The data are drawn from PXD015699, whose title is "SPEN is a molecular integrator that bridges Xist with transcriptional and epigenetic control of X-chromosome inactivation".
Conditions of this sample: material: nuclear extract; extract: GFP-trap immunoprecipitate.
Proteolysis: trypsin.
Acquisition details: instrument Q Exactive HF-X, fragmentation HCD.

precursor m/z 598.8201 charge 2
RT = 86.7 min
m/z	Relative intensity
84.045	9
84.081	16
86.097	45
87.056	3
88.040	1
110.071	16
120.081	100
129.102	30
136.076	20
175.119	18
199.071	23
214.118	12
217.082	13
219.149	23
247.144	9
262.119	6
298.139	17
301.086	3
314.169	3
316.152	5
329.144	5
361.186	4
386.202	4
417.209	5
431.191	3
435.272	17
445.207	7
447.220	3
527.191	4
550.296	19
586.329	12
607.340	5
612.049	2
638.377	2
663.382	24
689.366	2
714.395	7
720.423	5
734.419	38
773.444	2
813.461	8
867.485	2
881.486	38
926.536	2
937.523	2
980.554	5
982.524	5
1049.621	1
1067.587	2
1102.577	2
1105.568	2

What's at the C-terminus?
That is arginine (R).

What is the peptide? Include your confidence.
ESVFALDFLR [0.99]

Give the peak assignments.
imm E-H2O 84.045
imm L/I 86.097
imm D 88.040
imm F 120.081
y1 175.119
b2-H2O 199.071
b2 217.082
internal VF-CO 219.149
internal VF 247.144
b3-H2O 298.139
b3 316.152
y3 435.272
b4-H2O 445.207
internal FALD 447.220
y4 550.296
y5 663.382
y6 734.419
y7 881.486
y8 980.554
y9 1067.587

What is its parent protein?
Surfeit locus protein 6 (Surf6, P70279), residues 107 to 116.